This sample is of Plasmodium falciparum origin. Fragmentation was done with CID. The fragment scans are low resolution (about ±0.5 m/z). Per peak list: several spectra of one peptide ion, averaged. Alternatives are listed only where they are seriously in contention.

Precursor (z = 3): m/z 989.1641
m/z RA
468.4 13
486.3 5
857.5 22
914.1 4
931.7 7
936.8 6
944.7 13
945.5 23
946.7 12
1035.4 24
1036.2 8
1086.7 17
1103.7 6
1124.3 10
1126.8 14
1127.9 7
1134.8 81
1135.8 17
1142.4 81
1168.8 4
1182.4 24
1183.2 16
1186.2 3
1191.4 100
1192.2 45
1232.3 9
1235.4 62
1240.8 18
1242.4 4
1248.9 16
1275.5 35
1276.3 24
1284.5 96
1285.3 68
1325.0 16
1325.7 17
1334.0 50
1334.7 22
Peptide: LWVSVITNGTQNNNEKEETLRS(ph)PKK (0.70) / LWVSVITNGTQNNNEKEET(ph)LRSPKK (0.10) / LWVSVITNGT(ph)QNNNEKEETLRSPKK (0.05)
Assignments (first sequence):
468.4	b4-H2O
486.3	b4
1035.4	y18-H3PO4++
1134.8	y19++
1142.4	y20-H3PO4++
1191.4	y20++
1235.4	y22-H3PO4++
1240.8	y21++
1248.9	b22-H3PO4++
1284.5	y22++
1334.0	y23++